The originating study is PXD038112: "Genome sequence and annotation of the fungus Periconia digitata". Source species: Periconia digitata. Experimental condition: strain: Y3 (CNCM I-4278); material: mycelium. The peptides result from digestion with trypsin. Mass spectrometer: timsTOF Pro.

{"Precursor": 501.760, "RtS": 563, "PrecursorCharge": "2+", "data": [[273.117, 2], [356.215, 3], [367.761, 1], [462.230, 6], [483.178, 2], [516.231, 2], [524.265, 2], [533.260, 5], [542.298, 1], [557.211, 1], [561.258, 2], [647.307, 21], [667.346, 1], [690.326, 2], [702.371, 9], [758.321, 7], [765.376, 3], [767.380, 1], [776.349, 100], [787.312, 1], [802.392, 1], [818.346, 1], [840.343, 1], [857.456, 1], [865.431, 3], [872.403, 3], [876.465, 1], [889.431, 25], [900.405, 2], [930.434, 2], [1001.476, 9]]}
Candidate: IIENAEGTR
How sure: very high, 99%
Molecular formula: C41H71N13O16
Calculated monoisotopic mass: 1001.5142 Da
Matched intensity: 74%
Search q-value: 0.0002
Protein match: Iron-sulfur cluster biogenesis chaperone, mitochondrial (PDIGIT_LOCUS10318, A0A9W4UK86)
Position in protein: 72-80
Taxon: Periconia digitata
Ion assignments:
| m/z | ion |
|---|---|
| 462.230 | y4 |
| 533.260 | y5 |
| 647.307 | y6 |
| 776.349 | y7 |
| 889.431 | y8 |
| 356.215 | b3 |
| 872.403 | y8-NH3 |
| 524.265 | b5-NH3 |